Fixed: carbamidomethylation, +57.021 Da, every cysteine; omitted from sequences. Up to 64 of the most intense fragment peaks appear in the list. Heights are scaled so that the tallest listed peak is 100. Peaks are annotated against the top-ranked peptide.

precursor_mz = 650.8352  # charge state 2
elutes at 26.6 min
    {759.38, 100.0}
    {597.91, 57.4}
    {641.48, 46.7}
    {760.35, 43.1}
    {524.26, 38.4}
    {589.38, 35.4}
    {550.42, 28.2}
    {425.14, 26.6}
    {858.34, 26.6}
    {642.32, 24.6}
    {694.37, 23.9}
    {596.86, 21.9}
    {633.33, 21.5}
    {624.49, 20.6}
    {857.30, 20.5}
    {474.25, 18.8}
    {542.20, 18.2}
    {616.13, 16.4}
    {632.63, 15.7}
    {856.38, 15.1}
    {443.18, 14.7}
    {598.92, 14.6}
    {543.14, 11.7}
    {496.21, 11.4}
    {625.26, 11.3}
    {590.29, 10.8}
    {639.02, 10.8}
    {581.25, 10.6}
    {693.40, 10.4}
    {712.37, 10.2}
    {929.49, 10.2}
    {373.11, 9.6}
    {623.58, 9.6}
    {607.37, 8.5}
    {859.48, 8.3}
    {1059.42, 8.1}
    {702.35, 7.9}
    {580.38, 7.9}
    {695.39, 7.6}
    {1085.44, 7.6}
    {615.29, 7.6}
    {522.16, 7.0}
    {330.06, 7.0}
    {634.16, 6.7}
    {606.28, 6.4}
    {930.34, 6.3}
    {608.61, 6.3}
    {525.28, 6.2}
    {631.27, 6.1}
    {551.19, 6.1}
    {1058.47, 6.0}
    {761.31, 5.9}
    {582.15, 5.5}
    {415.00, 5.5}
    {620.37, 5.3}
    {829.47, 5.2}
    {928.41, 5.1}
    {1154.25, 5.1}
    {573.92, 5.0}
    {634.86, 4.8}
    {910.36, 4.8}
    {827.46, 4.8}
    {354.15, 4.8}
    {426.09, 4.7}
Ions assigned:
m/z 373.11: y3
m/z 474.25: y4
m/z 589.38: y5
m/z 702.35: y6
m/z 759.38: y7
m/z 858.34: y8
m/z 929.49: y9
m/z 1058.47: y10
m/z 443.18: b4
m/z 542.20: b5
m/z 712.37: b7
m/z 827.46: b8
m/z 928.41: b9
m/z 354.15: b3-H2O
m/z 425.14: b4-H2O
m/z 524.26: b5-H2O
m/z 581.25: b6-H2O
m/z 694.37: b7-H2O
m/z 910.36: b9-H2O
m/z 641.48: parent-H2O^2
m/z 426.09: b4-H2O iso1
m/z 525.28: b5-H2O iso1
m/z 590.29: y5 iso1
m/z 695.39: b7-H2O iso1
m/z 760.35: y7 iso1
m/z 859.48: y8 iso1
m/z 930.34: y9 iso1
Top hit: ELEAVGIDTPEK
Posterior probability: 99%
PTMs: none
Formula: C56H93N13O22
Calculated mass: 1299.6558 Da
Mass error: +0.0 ppm
Backbone bonds with an ion: 8 of 11
Precursor neutral mass: 1299.656 Da
Order taken from the database: E1-L2, P10-K12

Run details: Material from Eubacterium limosum was analysed. Conditions of this sample: strain: ATCC 8486; genome: CP019962.1; material: cells; treatment: gamma-butyrobetaine as growth substrate; dose: 50 mM; medium: defined anaerobic low salt medium. Digestion of the proteins employed trypsin. The spectra were recorded on Orbitrap Fusion. Expect fragment mass errors of up to 0.5 m/z.